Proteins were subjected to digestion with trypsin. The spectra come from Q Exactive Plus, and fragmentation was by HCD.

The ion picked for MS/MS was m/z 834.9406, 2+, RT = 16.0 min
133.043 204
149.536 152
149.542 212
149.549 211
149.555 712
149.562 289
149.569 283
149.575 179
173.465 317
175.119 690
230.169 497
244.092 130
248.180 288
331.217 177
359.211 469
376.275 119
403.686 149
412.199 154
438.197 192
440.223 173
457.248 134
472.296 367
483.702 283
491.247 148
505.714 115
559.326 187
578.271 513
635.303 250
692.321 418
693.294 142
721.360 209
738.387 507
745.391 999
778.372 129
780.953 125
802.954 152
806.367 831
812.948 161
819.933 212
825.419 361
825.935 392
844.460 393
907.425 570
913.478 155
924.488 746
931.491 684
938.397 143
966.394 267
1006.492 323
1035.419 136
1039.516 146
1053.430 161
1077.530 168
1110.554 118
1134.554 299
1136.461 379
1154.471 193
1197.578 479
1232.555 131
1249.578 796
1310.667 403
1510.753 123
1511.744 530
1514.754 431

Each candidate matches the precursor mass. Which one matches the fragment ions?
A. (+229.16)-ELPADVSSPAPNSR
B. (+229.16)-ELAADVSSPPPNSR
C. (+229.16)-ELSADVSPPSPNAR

C
Matched b and y ions by option: 5 for A, 5 for B and 15 for C.

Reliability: secure, 99%
Assigned peaks:
* 175.12 = y1
* 230.17 = whole tag
* 331.22 = a1
* 359.21 = b1
* 440.22 = y4-NH3
* 457.25 = y4
* 472.30 = b2
* 559.33 = b3
* 721.36 = y7-NH3
* 738.39 = y7
* 745.39 = b5
* 825.42 = y8
* 825.94 = prec-H2O++
* 844.46 = b6
* 913.48 = b7-H2O
* 924.49 = y9
* 931.49 = b7
* 1039.52 = y10
* 1110.55 = y11
* 1197.58 = y12
* 1310.67 = y13